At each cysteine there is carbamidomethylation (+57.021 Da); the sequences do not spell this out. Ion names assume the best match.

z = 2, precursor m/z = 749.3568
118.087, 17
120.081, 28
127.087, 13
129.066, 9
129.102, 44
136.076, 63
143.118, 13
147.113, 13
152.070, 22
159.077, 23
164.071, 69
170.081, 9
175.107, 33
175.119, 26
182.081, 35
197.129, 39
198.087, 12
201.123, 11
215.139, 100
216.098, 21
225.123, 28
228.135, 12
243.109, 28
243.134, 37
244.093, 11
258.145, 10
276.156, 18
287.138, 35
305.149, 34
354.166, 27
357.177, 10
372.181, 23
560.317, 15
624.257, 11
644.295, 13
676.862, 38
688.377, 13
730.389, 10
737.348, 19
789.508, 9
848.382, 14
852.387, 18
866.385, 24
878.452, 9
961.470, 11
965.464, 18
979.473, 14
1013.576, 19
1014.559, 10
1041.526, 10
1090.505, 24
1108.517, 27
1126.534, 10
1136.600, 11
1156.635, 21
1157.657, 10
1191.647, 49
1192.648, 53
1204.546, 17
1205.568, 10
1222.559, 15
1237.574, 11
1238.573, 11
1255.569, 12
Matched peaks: {"118.087": "y1 +V", "175.107": "y2 +G", "276.156": "y3 +T", "1126.534": "y10", "1255.569": "y11 +E", "243.134": "b2 +EI", "372.181": "b3 +E", "866.385": "b7", "979.473": "b8 +I", "1108.517": "b9 +E", "1222.559": "b10 +N", "258.145": "y3-H2O", "1237.574": "y11-H2O", "225.123": "b2-H2O", "354.166": "b3-H2O", "848.382": "b7-H2O", "961.470": "b8-H2O", "1090.505": "b9-H2O", "1204.546": "b10-H2O", "215.139": "a2", "357.177": "internal IEN", "1238.573": "y11-H2O 13C"}
Plausible peptides:
1. EIELEDHIENTGV (99%)
Elemental formula: C63H100N16O26; Monoisotopic mass: 1496.6995 Da; Observed mass: 1496.699 Da; Specificity: one end was not made by the enzyme; Order not shown by the fragments: E1-I2, L4-H7

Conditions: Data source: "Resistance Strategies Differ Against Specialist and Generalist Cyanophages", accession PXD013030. Recorded for this sample: organism: Synechococcus; treatment: cyanophage infection. The protease used was trypsin. Instrument: Q Exactive (fragmentation by HCD).